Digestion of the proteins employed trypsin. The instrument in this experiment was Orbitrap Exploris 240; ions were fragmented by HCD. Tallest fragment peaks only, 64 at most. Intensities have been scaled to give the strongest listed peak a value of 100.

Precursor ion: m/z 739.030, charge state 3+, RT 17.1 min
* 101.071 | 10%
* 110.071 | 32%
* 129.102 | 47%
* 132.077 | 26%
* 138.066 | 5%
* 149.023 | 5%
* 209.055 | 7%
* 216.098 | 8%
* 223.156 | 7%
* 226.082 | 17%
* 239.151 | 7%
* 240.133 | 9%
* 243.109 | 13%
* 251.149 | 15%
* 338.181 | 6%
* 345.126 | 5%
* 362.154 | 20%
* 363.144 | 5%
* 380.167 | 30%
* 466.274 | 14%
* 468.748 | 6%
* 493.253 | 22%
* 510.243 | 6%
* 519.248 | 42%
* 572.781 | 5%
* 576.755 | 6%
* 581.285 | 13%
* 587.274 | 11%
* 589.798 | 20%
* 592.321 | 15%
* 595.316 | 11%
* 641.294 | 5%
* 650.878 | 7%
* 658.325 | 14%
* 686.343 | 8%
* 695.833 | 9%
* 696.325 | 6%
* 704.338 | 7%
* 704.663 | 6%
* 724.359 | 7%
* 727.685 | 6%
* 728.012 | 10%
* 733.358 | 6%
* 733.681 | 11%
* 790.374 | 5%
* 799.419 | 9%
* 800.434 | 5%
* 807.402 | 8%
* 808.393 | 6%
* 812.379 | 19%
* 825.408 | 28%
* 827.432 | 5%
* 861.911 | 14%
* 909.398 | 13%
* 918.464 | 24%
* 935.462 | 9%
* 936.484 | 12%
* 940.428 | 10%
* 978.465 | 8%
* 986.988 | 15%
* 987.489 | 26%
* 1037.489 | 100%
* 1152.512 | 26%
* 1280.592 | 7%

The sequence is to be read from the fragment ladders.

From precursor m/z 739.030 and charge 3+, the neutral mass comes to 2214.068 Da.

With water plus a proton (19.018) as the starting point, the y ladder from the C-terminus reads:
y(n) 466.274: +447.256 = a gap of unknown composition
y(n) 595.316: +129.042 = E
y(n) 724.359: +129.043 = E
y(n) 825.408: +101.049 = T
y(n) 940.428: +115.020 = D
y(n) 1037.489: +97.061 = P
y(n) 1152.512: +115.023 = D
y(n) 1280.592: +128.080 = K
Step from the last y ion to MH+: 934.48 = a gap of unknown composition

Reading the b ions from the N-terminus, with a proton (1.007) as the start:
b2 243.109: +242.102 = possibly N + Q (order not shown)
b3 380.167: +137.058 = H
b4 493.253: +113.086 = L/I
b5 592.321: +99.068 = V
b7 807.402: +215.081 = possibly N + T, or Q + S (order not shown)
b8 935.462: +128.060 = Q

These steps get as far as <gap 242.102>HLV<gap 215.081>QKDPDTEE<gap 447.256>, leaving the gaps open. Any L could be I.

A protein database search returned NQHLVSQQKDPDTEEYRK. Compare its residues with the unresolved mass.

Gap 242.102 -> NQ (242.102)
Gap 215.081 -> SQ (215.091)
Gap 447.256 -> YRK (447.259)
Peptide mass: 2214.067 Da (calculated).

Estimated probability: 99%
Identified fragments:
  101.071 imm(Q)
  110.071 imm(H)
  129.102 y1-H2O
  216.098 int SQ
  223.156 int HL-CO
  226.082 b2-NH3
  243.109 b2
  251.149 int HL
  362.154 b3-H2O
  363.144 b3-NH3
  380.167 b3
  466.274 y3
  493.253 b4
  510.243 y8-H2O++
  519.248 y8++
  576.755 y9++
  581.285 b10-NH3++
  589.798 b10++
  592.321 b5
  595.316 y4
  658.325 y16+++
  695.833 b12++
  696.325 y11-NH3++
  724.359 y5
  733.358 precursor-NH3+++
  790.374 b7-NH3
  807.402 b7
  808.393 y6-NH3
  812.379 y13++
  825.408 y6
  861.911 y14++
  918.464 y15++
  935.462 b8
  940.428 y7
  978.465 y16-NH3++
  986.988 y16++
  987.489 y16++ 13C
  1037.489 y8
  1152.512 y9
  1280.592 y10